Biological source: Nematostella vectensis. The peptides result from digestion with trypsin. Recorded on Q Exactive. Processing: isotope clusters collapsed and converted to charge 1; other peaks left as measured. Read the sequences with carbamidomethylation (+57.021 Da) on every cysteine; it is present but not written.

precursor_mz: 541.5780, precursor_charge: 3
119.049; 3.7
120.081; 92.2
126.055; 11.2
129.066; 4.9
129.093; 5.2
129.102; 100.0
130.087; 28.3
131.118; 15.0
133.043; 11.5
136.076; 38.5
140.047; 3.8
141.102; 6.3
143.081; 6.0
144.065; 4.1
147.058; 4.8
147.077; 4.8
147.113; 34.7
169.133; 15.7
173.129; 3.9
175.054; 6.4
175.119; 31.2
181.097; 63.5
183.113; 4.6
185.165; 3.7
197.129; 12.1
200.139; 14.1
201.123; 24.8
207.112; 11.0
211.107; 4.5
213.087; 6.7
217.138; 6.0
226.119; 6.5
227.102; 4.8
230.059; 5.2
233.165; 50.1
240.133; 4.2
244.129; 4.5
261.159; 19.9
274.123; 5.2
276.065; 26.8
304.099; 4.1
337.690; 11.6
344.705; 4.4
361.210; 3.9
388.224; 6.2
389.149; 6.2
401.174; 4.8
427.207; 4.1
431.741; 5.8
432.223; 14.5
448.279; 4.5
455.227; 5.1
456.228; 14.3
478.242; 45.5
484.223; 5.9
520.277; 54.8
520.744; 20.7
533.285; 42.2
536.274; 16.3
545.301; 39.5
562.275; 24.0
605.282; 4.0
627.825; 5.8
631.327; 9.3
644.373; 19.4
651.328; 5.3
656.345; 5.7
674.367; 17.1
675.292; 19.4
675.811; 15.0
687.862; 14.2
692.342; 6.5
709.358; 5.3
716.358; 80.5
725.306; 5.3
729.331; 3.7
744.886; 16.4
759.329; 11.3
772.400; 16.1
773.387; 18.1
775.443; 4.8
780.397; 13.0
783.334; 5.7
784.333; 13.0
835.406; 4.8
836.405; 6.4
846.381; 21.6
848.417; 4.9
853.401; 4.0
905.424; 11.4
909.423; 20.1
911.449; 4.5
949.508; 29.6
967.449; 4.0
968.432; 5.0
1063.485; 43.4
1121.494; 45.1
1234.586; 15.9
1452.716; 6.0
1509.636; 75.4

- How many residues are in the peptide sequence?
  14 residues.

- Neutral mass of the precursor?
  Computed: 1621.712 Da. Method: (m/z − 1.00728) × 3.

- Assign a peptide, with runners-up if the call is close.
  ICDISEGDKEDVDK (confidence 0.99)

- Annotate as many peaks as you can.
  129.102 y1-18, 130.087 y1-17, 133.043 imm(C(cam)), 147.113 y1, 244.129 y2-18, 274.123 b2, 361.210 y3, 389.149 b3, 484.223 b4-18, 605.282 y5, 716.358 y6-17, 848.417 y7, 905.424 y8, 1121.494 y10, 1234.586 y11, 1509.636 y13

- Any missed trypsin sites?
  Yes: after K9 (1 in all).

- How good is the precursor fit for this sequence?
  The theoretical value, m/z 541.5787, yields a relative error of -1.2 ppm.

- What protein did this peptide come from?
  Aldehyde dehydrogenase domain-containing protein (NEMVEDRAFT_v1g181421, A7RSB4), residues 44 to 57; it is shared, with other genes numbering 1.

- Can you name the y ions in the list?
  y1, y3, y5, y7, y8, y10, y11 and y13.